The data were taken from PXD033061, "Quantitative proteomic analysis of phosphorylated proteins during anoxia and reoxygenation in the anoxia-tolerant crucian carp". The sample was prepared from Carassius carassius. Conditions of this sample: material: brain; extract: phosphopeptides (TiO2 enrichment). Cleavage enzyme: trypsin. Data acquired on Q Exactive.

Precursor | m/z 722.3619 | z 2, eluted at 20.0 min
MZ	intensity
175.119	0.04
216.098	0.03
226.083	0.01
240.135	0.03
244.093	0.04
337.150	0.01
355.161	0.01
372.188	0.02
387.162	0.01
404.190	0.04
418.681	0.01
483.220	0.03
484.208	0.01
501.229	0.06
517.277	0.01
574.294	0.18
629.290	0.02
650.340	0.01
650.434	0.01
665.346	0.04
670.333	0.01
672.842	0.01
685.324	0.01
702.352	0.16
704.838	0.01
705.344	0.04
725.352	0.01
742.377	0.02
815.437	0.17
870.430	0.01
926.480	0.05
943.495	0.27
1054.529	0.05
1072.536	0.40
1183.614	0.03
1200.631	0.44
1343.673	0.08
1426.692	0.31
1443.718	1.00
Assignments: {"y1 +R": 175.119, "y3 +ND": 404.190, "y4 +L": 517.277, "y5 +G": 574.294, "y6 +Q": 702.352, "y7 +L": 815.437, "y8 +Q": 943.495, "y9 +E": 1072.536, "y10 +K": 1200.631, "y11^2+ +E": 665.346, "b2 +NE": 244.093, "b3 +K": 372.188, "b4 +E": 501.229, "b5 +Q": 629.290, "b6 +L": 742.377, "b7 +Q": 870.430, "y3-17": 387.162, "y6-17": 685.324, "y9-18": 1054.529, "y10-17": 1183.614, "b2-18": 226.083, "b3-17": 355.161, "b4-18": 483.220, "b4-17": 484.208, "b6-17": 725.352, "a2": 216.098, "parent": 1443.718}
Best candidate: NEKEQLQGLNDR - confident, 99%
Chemical formula: C58H98N20O23
Calculated monoisotopic mass: 1442.7114 Da
Error: -1.5 ppm
Share of listed intensity explained: 84%
Bonds covered: 10 of 11
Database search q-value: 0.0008
Measured neutral mass: 1442.709 Da
Peptide ends: one end was not made by the enzyme
Stretches of unproven order: N10-D11